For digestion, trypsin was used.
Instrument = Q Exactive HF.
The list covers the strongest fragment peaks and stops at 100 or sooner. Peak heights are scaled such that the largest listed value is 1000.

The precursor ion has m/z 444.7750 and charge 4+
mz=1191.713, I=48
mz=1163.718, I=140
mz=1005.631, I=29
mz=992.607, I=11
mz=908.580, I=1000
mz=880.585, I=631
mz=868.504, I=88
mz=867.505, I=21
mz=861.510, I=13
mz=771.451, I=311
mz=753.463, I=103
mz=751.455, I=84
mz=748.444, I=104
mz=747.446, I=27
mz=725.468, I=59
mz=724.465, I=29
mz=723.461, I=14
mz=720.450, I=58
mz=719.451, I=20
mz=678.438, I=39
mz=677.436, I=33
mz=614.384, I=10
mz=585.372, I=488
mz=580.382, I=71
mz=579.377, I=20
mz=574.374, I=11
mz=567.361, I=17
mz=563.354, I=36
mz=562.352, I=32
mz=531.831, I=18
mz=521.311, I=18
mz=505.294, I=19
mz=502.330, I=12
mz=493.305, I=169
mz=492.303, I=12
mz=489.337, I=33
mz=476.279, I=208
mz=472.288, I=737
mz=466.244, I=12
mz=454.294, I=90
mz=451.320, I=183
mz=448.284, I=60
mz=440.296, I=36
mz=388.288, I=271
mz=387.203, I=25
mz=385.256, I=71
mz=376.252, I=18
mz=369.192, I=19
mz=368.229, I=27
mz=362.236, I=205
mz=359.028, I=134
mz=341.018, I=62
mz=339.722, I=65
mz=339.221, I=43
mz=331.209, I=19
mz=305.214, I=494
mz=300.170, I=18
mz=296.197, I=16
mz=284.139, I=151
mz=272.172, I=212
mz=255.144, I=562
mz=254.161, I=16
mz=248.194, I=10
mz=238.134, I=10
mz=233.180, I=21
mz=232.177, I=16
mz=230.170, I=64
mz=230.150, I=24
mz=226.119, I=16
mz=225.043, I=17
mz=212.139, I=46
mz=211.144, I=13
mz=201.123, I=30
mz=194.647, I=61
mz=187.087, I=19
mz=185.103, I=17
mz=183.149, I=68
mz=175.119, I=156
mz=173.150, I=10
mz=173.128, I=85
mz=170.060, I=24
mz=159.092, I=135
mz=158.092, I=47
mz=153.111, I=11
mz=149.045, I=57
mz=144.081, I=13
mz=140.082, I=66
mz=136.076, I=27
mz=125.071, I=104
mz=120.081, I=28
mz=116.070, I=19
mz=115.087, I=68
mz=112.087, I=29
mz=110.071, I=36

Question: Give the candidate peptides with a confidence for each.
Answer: [+304.2071]-GNK[+304.2071]PWISLPR
Probability: 99%

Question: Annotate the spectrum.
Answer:
112.087 → R-NH3 immonium
158.092 → y1-NH3
159.092 → W immonium
173.128 → IS-CO internal
175.119 → y1
183.149 → LP-CO internal
201.123 → IS internal
211.144 → LP internal
254.161 → y2-H2O
255.144 → y2-NH3
272.172 → y2
284.139 → PW internal
300.170 → WI internal
305.214 → tag ion
362.236 → b1
368.229 → y3-NH3
369.192 → WIS-H2O internal
385.256 → y3
387.203 → WIS internal
448.284 → a2
472.288 → y4
476.279 → b2
567.361 → y5-H2O
585.372 → y5
771.451 → y6
868.504 → y7
880.585 → a3
908.580 → b3
1005.631 → b4
1163.718 → a5
1191.713 → b5

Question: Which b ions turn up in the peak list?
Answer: b1, b2, b3, b4 and b5.

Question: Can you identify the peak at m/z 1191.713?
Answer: Peak m/z 1191.713 -> b5: the first 5 residues (GNKPW), charge 1+.